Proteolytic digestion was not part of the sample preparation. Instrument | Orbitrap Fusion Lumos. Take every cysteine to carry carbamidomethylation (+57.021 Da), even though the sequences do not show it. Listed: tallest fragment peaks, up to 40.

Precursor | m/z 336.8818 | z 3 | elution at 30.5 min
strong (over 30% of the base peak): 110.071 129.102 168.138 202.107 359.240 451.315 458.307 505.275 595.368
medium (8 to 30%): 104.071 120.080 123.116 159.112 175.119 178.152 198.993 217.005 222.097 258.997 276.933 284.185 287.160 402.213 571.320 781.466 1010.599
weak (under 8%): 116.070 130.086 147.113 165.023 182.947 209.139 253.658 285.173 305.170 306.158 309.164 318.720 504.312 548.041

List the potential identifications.
KVSVHVLAR
Confidence: 0.99

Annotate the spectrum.
175.119  y1+
359.240  y3+
458.307  y4+
595.368  y5+
781.466  y7+
110.071  imm H

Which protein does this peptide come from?
Insulin-degrading enzyme (IDE, P14735), residues 953 to 961.

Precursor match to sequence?
The theoretical value, m/z 336.8819, yields a relative error of -0.4 ppm.

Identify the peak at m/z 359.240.
At m/z 359.240 the ion is y3+, which denotes the last 3 residues (LAR), charge 1+.

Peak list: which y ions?
y1, y3, y4, y5 and y7.